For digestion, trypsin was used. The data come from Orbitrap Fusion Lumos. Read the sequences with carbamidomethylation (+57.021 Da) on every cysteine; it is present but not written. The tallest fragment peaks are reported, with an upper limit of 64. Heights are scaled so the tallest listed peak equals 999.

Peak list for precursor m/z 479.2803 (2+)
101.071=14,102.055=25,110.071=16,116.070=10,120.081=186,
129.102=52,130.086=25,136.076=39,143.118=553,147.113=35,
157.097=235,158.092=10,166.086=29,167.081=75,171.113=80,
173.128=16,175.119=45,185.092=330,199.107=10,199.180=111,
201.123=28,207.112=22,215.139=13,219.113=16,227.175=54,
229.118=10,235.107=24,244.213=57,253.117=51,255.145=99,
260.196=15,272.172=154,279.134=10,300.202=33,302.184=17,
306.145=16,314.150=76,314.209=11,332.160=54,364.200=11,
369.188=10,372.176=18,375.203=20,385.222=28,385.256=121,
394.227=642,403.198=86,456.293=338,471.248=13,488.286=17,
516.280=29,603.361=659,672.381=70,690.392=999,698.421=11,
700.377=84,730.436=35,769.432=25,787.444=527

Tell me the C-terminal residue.
The residue is arginine (R).

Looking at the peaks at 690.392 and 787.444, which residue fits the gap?
Measured gap 97.052 versus residue mass 97.053: a match to proline (P).

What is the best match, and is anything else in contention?
GIPSFAIPR
Probability: 99%

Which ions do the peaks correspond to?
175.119 y1; 272.172 y2; 385.256 y3; 456.293 y4; 603.361 y5; 302.184 y5++; 690.392 y6; 787.444 y7; 394.227 y7++; 171.113 b2; 158.092 y1-NH3; 255.145 y2-NH3; 672.381 y6-H2O; 769.432 y7-H2O; 385.222 y7-H2O++; 143.118 a2; 157.097 internal PS-CO; 167.081 internal PS-H2O; 185.092 internal PS; 207.112 internal SF-CO; 219.113 internal FA; 235.107 internal SF; 306.145 internal SFA; 314.150 internal PSF-H2O; 332.160 internal PSF; 403.198 internal PSFA; 516.280 internal PSFAI; 120.081 imm(F)

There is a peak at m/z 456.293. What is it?
Peak m/z 456.293 -> y4: the last 4 residues (AIPR), charge 1+.

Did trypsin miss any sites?
It has none.

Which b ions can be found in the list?
b2.